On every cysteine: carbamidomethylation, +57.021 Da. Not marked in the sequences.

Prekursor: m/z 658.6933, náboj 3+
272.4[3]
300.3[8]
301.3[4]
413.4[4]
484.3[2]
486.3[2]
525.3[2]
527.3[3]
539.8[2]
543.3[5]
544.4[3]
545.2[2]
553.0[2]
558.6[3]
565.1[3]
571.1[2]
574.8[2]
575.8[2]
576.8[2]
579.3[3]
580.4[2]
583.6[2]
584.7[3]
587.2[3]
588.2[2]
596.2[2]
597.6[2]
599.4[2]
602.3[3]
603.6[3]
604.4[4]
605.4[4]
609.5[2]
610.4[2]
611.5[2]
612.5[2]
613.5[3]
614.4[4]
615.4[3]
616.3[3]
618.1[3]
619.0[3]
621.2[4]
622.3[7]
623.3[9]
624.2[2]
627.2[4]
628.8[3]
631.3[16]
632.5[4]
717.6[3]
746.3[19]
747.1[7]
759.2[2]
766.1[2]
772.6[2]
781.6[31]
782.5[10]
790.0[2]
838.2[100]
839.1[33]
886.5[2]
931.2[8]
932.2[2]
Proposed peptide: IWLAGLGIYSKIDQDGPK, probability 0.99
Modifications: none | Molecular formula: C92H144N22O26 | Calculated mass: 1973.0622 Da | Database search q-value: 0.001
Assigned peaks:
272.4[3] <unknown>
300.3[8] <b2>
301.3[4] <unknown>
413.4[4] <b3>
484.3[2] <b4>
486.3[2] <unknown>
525.3[2] <unknown>
527.3[3] <unknown>
539.8[2] <unknown>
543.3[5] <unknown>
544.4[3] <unknown>
545.2[2] <unknown>
553.0[2] <unknown>
558.6[3] <unknown>
565.1[3] <unknown>
571.1[2] <unknown>
574.8[2] <unknown>
575.8[2] <unknown>
576.8[2] <unknown>
579.3[3] <unknown>
580.4[2] <unknown>
583.6[2] <unknown>
584.7[3] <unknown>
587.2[3] <unknown>
588.2[2] <unknown>
596.2[2] <unknown>
597.6[2] <unknown>
599.4[2] <unknown>
602.3[3] <unknown>
603.6[3] <unknown>
604.4[4] <unknown>
605.4[4] <unknown>
609.5[2] <unknown>
610.4[2] <unknown>
611.5[2] <unknown>
612.5[2] <unknown>
613.5[3] <unknown>
614.4[4] <unknown>
615.4[3] <unknown>
616.3[3] <unknown>
618.1[3] <unknown>
619.0[3] <unknown>
621.2[4] <unknown>
622.3[7] <unknown>
623.3[9] <y11-H2O++>
624.2[2] <unknown>
627.2[4] <unknown>
628.8[3] <unknown>
631.3[16] <unknown>
632.5[4] <unknown>
717.6[3] <unknown>
746.3[19] <y14++>
747.1[7] <unknown>
759.2[2] <unknown>
766.1[2] <unknown>
772.6[2] <unknown>
781.6[31] <y15++>
782.5[10] <unknown>
790.0[2] <unknown>
838.2[100] <y16++>
839.1[33] <unknown>
886.5[2] <unknown>
931.2[8] <unknown>
932.2[2] <unknown>

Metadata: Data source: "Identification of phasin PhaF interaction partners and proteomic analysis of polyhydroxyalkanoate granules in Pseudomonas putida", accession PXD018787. Sample species: Pseudomonas putida KT2440. Sample conditions: strain: KT2440; material: soluble cell lysate, Ni-Sepharose eluate; treatment: His6-PhaF bait pull-down; medium: M63 nitrogen-limited minimal medium with 15 mM sodium octanoate; time: 24 hours; extract: Ni-Sepharose affinity elution. Protease: trypsin. How were the spectra acquired? On LTQ Orbitrap Velos, using CID. Fragment m/z values are accurate only to about 0.5.